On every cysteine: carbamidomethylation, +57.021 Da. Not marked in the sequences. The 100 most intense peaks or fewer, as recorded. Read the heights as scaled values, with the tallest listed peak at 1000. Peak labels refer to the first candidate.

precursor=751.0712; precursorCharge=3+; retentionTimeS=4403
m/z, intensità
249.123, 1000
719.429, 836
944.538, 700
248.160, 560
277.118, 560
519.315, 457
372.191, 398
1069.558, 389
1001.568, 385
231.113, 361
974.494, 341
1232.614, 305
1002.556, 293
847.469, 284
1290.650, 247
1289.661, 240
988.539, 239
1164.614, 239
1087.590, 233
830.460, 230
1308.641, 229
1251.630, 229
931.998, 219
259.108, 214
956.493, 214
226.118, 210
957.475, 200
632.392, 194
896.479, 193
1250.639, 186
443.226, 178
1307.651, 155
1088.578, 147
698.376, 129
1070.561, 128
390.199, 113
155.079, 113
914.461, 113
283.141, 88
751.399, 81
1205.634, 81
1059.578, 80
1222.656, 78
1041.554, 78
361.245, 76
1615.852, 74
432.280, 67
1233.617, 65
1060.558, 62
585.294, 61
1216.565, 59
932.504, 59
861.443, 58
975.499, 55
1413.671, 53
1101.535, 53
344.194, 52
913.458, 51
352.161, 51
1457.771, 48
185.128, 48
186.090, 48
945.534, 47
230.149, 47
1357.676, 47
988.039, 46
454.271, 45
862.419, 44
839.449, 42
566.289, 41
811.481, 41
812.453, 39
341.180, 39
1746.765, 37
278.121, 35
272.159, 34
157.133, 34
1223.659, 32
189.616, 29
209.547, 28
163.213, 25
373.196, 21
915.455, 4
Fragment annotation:
* 157.133 = int(LA-CO)
* 185.128 = int(LA)
* 226.118 = int(PQ)
* 230.149 = y(2)-H2O
* 248.160 = y(2)
* 249.123 = a(2)
* 259.108 = b(2)-H2O
* 272.159 = int(ISA)
* 277.118 = b(2)
* 278.121 = b(2) M+1
* 283.141 = int(GPQ)
* 361.245 = y(3)
* 372.191 = b(3)-H2O
* 373.196 = b(3)-H2O M+1
* 390.199 = b(3)
* 432.280 = y(4)
* 443.226 = b(4)-H2O
* 519.315 = y(5)
* 632.392 = y(6)
* 719.429 = y(7)
* 830.460 = y(8)-NH3
* 839.449 = y(15) 2+
* 944.538 = y(9)
* 945.534 = y(9) M+1
* 956.493 = b(8)-H2O
* 957.475 = b(8)-NH3
* 974.494 = b(8)
* 975.499 = b(8) M+1
* 988.039 = y(18) 2+
* 1001.568 = y(10)
* 1059.578 = a(9)
* 1069.558 = b(9)-H2O
* 1070.561 = b(9)-H2O M+1
* 1087.590 = b(9)
* 1164.614 = y(11)
* 1232.614 = b(10)-H2O
* 1233.617 = b(10)-H2O M+1
* 1250.639 = b(10)
* 1289.661 = b(11)-H2O
* 1290.650 = b(11)-NH3
* 1307.651 = b(11)
Candidate sequences:
* EFLALDRELYGPQSISAITK, probability 99%
Modifications: none
Molecular formula: C102H163N25O32
Theoretical neutral mass: 2250.1896 Da
Organism: Sordaria macrospora
Precursor neutral mass: 2250.192 Da
Residues the ladder does not order: E1-F2, A4-L5, D6-E8, P12-Q13, T19-K20

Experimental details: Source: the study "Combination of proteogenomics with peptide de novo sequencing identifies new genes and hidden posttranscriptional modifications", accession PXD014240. The sample was sourced from Sordaria macrospora. Sample conditions: strain: R19027 (wild type); genotype: wild type; genome: PRJNA391581; material: mycelium; time: 7 days; medium: BMM liquid medium; method: trypsin digestion, pH 8. Proteolysis: trypsin.